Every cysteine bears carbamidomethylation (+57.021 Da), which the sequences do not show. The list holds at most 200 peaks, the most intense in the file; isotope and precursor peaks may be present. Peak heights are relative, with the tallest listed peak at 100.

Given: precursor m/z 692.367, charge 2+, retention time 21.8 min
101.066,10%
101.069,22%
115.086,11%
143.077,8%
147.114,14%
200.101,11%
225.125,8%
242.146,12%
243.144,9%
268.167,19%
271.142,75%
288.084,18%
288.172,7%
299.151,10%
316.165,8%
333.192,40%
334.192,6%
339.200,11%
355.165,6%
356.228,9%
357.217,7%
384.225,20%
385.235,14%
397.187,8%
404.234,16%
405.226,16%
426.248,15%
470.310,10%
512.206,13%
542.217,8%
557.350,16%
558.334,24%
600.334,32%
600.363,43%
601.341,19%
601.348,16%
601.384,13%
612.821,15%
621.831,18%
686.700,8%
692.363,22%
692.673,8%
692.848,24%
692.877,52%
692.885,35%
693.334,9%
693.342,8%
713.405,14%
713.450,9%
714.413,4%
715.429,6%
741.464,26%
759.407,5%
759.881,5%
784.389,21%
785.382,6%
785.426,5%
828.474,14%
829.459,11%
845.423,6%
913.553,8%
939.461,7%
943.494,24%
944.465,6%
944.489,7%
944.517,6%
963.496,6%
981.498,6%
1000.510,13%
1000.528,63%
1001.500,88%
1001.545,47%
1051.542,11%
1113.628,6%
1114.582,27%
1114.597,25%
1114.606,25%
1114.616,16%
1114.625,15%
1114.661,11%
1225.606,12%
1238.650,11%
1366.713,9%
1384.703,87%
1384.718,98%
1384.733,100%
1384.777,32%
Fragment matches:
* 147.114 = y1 +K
* 333.192 = y2 +W
* 404.234 = y3 +A
* 600.363 = y5 +PV
* 713.450 = y6 +L
* 357.217 = y6++
* 828.474 = y7 +D
* 943.494 = y8 +D
* 1000.510 = y9 +G
* 271.142 = b3 +AAQ
* 384.225 = b4 +L
* 784.389 = b8
* 1051.542 = b11 +PVA
* 316.165 = y2-NH3
* 612.821 = y11-NH3++
* 963.496 = b10-NH3
* 115.086 = a2
* 243.144 = a3
* 356.228 = a4
* 268.167 = PVA internal
* 288.084 = GDD internal
* 944.489 = y8 M+1
Proposed sequence: AAQLGDDLPVAWK
Assignment confidence: secure
Next best: none found
Modifications: none
Calculated monoisotopic mass: 1382.7194 Da
Share of listed intensity explained: 24%
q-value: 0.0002
Measured neutral mass: 1382.719 Da
Order not shown by the fragments: A1-Q3, P9-V10

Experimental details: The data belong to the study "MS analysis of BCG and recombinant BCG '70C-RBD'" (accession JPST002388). Conditions of this sample: organism: Mycobacterium bovis BCG; medium: Sauton medium; extract: SDS-PAGE gel band, in-gel trypsin digest. The digest was prepared with trypsin. Which instrument? TripleTOF 5600.